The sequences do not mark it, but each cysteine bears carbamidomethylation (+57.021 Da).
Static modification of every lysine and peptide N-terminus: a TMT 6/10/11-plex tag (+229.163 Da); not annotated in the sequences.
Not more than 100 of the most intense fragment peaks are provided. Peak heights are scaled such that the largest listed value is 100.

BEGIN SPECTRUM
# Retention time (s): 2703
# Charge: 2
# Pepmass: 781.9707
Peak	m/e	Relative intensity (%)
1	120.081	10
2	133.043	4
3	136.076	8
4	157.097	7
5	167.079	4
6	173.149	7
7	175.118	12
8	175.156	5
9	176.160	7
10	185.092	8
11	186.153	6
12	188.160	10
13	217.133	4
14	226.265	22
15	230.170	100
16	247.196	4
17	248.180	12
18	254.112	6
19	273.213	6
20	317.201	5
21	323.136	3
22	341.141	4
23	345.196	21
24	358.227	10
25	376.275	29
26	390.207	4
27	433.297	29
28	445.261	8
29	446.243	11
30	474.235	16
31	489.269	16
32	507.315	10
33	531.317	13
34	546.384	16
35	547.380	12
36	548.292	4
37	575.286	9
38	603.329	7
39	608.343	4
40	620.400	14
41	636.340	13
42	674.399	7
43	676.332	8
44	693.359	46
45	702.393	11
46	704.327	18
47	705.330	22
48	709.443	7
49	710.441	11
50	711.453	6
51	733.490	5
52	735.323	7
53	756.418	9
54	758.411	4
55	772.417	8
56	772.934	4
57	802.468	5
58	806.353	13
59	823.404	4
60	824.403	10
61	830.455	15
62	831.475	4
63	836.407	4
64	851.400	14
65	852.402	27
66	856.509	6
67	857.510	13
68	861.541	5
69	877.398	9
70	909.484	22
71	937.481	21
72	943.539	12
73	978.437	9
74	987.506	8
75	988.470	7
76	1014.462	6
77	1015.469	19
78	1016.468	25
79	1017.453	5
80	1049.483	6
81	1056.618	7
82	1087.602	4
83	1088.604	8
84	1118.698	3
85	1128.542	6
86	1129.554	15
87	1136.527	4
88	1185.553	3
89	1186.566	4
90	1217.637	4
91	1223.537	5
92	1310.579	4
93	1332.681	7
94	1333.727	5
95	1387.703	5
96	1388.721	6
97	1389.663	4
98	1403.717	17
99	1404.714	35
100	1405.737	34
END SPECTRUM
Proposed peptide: SQTGVQILMK 0.90
Modified residues: only the fixed ones | Formula: C63[13C]8H125N15[15N]2O19S | Calculated mass: 1561.9267 Da | Backbone bonds with an ion: 8 of 9 | Source protein: Box C/D snoRNA protein 1 (ZNHIT6, Q9NWK9) | Protein positions: 397-406 | Taxon: Homo sapiens | Residues whose order the peaks leave open: T3-G4
Interpreted peaks: [(230.170, "whole tag"), (317.201, "b1"), (376.275, "y1"), (445.261, "b2"), (507.315, "y2"), (603.329, "b4"), (620.400, "y3"), (674.399, "a5"), (702.393, "b5"), (733.490, "y4"), (830.455, "b6"), (861.541, "y5"), (943.539, "b7"), (1056.618, "b8")]

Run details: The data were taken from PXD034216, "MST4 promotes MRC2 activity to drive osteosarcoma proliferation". Taxon: Homo sapiens. The sample: strain: SaOS-2; material: osteosarcoma cells; tmt mix: MST4 overexpression and empty vector control, three replicates each. The proteins were cleaved with trypsin. Instrument: Orbitrap Fusion (fragmentation by HCD).